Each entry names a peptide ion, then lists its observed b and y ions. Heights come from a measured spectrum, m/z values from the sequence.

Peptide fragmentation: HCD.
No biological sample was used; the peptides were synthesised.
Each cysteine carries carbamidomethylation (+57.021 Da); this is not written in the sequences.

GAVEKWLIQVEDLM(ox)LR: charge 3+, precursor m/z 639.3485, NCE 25
1) peak_mz 129.066 intensity 5 assignment b2
2) peak_mz 175.119 intensity 5 assignment y1
3) peak_mz 228.134 intensity 13 assignment b3
4) peak_mz 288.203 intensity 9 assignment y2
5) peak_mz 357.177 intensity 9 assignment b4
6) peak_mz 392.721 intensity 8 assignment b7++
7) peak_mz 396.700 intensity 5 assignment y6++
8) peak_mz 435.238 intensity 12 assignment y3
9) peak_mz 446.234 intensity 16 assignment y7++
10) peak_mz 449.263 intensity 20 assignment b8++
11) peak_mz 485.272 intensity 4 assignment b5
12) peak_mz 510.263 intensity 23 assignment y8++
13) peak_mz 513.293 intensity 32 assignment b9++
14) peak_mz 548.323 intensity 17 assignment y4
15) peak_mz 562.827 intensity 15 assignment b10++
16) peak_mz 566.805 intensity 9 assignment y9++
17) peak_mz 627.348 intensity 1 assignment b11++
18) peak_mz 663.349 intensity 57 assignment y5
19) peak_mz 671.351 intensity 8 assignment b6
20) peak_mz 684.862 intensity 1 assignment b12++
21) peak_mz 716.387 intensity 1 assignment y11++
22) peak_mz 780.434 intensity 16 assignment y12++
23) peak_mz 784.435 intensity 68 assignment b7
24) peak_mz 792.392 intensity 100 assignment y6
25) peak_mz 844.956 intensity 34 assignment y13++
26) peak_mz 891.460 intensity 89 assignment y7
27) peak_mz 894.490 intensity 17 assignment y14++
28) peak_mz 897.519 intensity 69 assignment b8
29) peak_mz 1019.519 intensity 36 assignment y8
30) peak_mz 1025.578 intensity 34 assignment b9
31) peak_mz 1124.646 intensity 5 assignment b10
32) peak_mz 1132.603 intensity 2 assignment y9

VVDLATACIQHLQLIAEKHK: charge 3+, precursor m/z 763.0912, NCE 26
1) peak_mz 147.113 intensity 3 assignment y1
2) peak_mz 199.144 intensity 40 assignment b2
3) peak_mz 284.172 intensity 7 assignment y2
4) peak_mz 314.171 intensity 48 assignment b3
5) peak_mz 412.267 intensity 3 assignment y3
6) peak_mz 427.255 intensity 9 assignment b4
7) peak_mz 498.292 intensity 13 assignment b5
8) peak_mz 612.346 intensity 7 assignment y5
9) peak_mz 729.433 intensity 3 assignment y12++
10) peak_mz 809.448 intensity 22 assignment y13++
11) peak_mz 844.967 intensity 34 assignment y14++
12) peak_mz 895.491 intensity 79 assignment y15++
13) peak_mz 931.009 intensity 75 assignment y16++
14) peak_mz 966.573 intensity 4 assignment y8
15) peak_mz 987.551 intensity 17 assignment y17++
16) peak_mz 1045.065 intensity 100 assignment y18++
17) peak_mz 1094.599 intensity 9 assignment y19++

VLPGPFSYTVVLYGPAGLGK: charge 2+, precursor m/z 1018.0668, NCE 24
1) peak_mz 147.113 intensity 1 assignment y1
2) peak_mz 204.134 intensity 1 assignment y2
3) peak_mz 213.160 intensity 2 assignment b2
4) peak_mz 310.213 intensity 1 assignment b3
5) peak_mz 317.218 intensity 1 assignment y3
6) peak_mz 367.234 intensity 1 assignment b4
7) peak_mz 374.240 intensity 1 assignment y4
8) peak_mz 464.287 intensity 1 assignment b5
9) peak_mz 542.330 intensity 2 assignment y6
10) peak_mz 599.351 intensity 6 assignment y7
11) peak_mz 611.355 intensity 1 assignment b6
12) peak_mz 698.387 intensity 1 assignment b7
13) peak_mz 762.414 intensity 4 assignment y8
14) peak_mz 834.953 intensity 2 assignment y16++
15) peak_mz 861.451 intensity 1 assignment b8
16) peak_mz 863.464 intensity 1 assignment y17++
17) peak_mz 875.499 intensity 4 assignment y9
18) peak_mz 911.991 intensity 100 assignment y18++
19) peak_mz 962.498 intensity 1 assignment b9
20) peak_mz 968.533 intensity 3 assignment y19++
21) peak_mz 974.567 intensity 4 assignment y10
22) peak_mz 1061.567 intensity 2 assignment b10
23) peak_mz 1073.635 intensity 2 assignment y11
24) peak_mz 1160.635 intensity 1 assignment b11
25) peak_mz 1174.683 intensity 3 assignment y12
26) peak_mz 1273.719 intensity 1 assignment b12
27) peak_mz 1337.746 intensity 2 assignment y13
28) peak_mz 1424.778 intensity 2 assignment y14
29) peak_mz 1436.782 intensity 1 assignment b13
30) peak_mz 1493.804 intensity 1 assignment b14
31) peak_mz 1571.847 intensity 1 assignment y15
32) peak_mz 1668.900 intensity 1 assignment y16
33) peak_mz 1725.921 intensity 1 assignment y17
34) peak_mz 1822.974 intensity 1 assignment y18

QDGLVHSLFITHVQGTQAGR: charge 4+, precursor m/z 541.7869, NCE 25
1) peak_mz 232.140 intensity 5 assignment y2
2) peak_mz 244.093 intensity 3 assignment b2
3) peak_mz 303.178 intensity 24 assignment y3
4) peak_mz 325.666 intensity 3 assignment b6++
5) peak_mz 359.186 intensity 5 assignment y7++
6) peak_mz 369.182 intensity 18 assignment b7++
7) peak_mz 408.720 intensity 3 assignment y8++
8) peak_mz 414.198 intensity 3 assignment b4
9) peak_mz 431.236 intensity 21 assignment y4
10) peak_mz 438.902 intensity 5 assignment y12+++
11) peak_mz 450.238 intensity 4 assignment b12+++
12) peak_mz 477.249 intensity 12 assignment y9++
13) peak_mz 499.259 intensity 4 assignment b9++
14) peak_mz 527.773 intensity 29 assignment y10++
15) peak_mz 532.284 intensity 11 assignment y5
16) peak_mz 551.294 intensity 34 assignment y15+++
17) peak_mz 584.315 intensity 100 assignment y11++
18) peak_mz 584.316 intensity 100 assignment y16+++
19) peak_mz 589.305 intensity 18 assignment y6
20) peak_mz 641.018 intensity 62 assignment y18+++
21) peak_mz 650.326 intensity 5 assignment b6
22) peak_mz 657.849 intensity 82 assignment y12++
23) peak_mz 679.361 intensity 47 assignment y19+++
24) peak_mz 714.391 intensity 15 assignment y13++
25) peak_mz 717.364 intensity 28 assignment y7
26) peak_mz 724.388 intensity 3 assignment b13++
27) peak_mz 757.907 intensity 57 assignment y14++
28) peak_mz 826.437 intensity 13 assignment y15++
29) peak_mz 850.442 intensity 6 assignment b8

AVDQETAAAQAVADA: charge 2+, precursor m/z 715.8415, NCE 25
1) peak_mz 171.113 intensity 26 assignment b2
2) peak_mz 205.082 intensity 63 assignment y2
3) peak_mz 276.119 intensity 41 assignment y3
4) peak_mz 286.140 intensity 28 assignment b3
5) peak_mz 375.187 intensity 13 assignment y4
6) peak_mz 446.225 intensity 16 assignment y5
7) peak_mz 574.283 intensity 37 assignment y6
8) peak_mz 645.320 intensity 32 assignment y7
9) peak_mz 786.363 intensity 43 assignment b8
10) peak_mz 857.400 intensity 34 assignment b9
11) peak_mz 888.442 intensity 80 assignment y10
12) peak_mz 985.458 intensity 23 assignment b10
13) peak_mz 1056.496 intensity 100 assignment b11
14) peak_mz 1155.564 intensity 23 assignment b12

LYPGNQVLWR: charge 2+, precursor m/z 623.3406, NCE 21
1) peak_mz 175.119 intensity 1 assignment y1
2) peak_mz 277.155 intensity 6 assignment b2
3) peak_mz 361.198 intensity 1 assignment y2
4) peak_mz 474.282 intensity 1 assignment y3
5) peak_mz 485.267 intensity 100 assignment y8++
6) peak_mz 566.799 intensity 3 assignment y9++
7) peak_mz 573.351 intensity 1 assignment y4
8) peak_mz 673.330 intensity 1 assignment b6
9) peak_mz 701.409 intensity 1 assignment y5
10) peak_mz 772.399 intensity 1 assignment b7
11) peak_mz 815.452 intensity 1 assignment y6
12) peak_mz 872.474 intensity 1 assignment y7
13) peak_mz 885.483 intensity 1 assignment b8
14) peak_mz 969.526 intensity 16 assignment y8